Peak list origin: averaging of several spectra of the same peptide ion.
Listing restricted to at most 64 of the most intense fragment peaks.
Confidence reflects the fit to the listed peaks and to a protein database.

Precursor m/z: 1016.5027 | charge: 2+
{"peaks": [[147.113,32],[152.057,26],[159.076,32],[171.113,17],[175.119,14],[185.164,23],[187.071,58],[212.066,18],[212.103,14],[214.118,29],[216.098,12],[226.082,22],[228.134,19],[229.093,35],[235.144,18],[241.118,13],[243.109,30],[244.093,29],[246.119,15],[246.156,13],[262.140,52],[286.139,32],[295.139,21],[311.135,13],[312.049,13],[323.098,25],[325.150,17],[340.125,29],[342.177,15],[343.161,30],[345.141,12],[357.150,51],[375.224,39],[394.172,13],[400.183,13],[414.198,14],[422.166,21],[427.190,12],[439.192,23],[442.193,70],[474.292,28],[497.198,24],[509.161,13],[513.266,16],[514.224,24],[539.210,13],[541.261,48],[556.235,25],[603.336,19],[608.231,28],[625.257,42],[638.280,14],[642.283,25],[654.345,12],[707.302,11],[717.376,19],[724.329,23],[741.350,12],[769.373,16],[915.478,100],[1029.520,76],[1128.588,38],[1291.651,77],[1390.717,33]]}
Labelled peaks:
  147.11 y1 +K
  262.14 y2 +D
  375.22 y3 +I
  474.29 y4 +V
  603.34 y5 +E
  717.38 y6 +N
  915.48 y8 +PT
  1029.52 y9 +N
  1128.59 y10 +V
  1291.65 y11 +Y
  1390.72 y12 +V
  187.07 b2 +DA
  286.14 b3 +V
  400.18 b4 +N
  514.22 b5 +N
  642.28 b6 +Q
  741.35 b7 +V
  497.20 b5-NH3
  625.26 b6-NH3
  724.33 b7-NH3
  159.08 a2
  171.11 int AV
  212.10 int NP
  214.12 int VN
  216.10 int TN
  226.08 int NE-H2O
  228.13 int QV
  229.09 int NN
  243.11 int NQ
  244.09 int NE
  325.15 int NEV-H2O
  342.18 int NQV
  343.16 int NEV
  345.14 int TNE
  357.15 int NNQ
  427.19 int NPTN
  442.19 int PTNE
  541.26 int PTNEV
  654.35 int PTNEVI
Proposed peptides:
1. DAVNNQVYVNPTNEVIDK, probability 0.99
Modified residues: none
Monoisotopic mass: 2030.9909 Da
Cleavages seen: 15 of 17
Organism: Escherichia coli

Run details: Organism: Escherichia coli. Fragment ions were generated by HCD.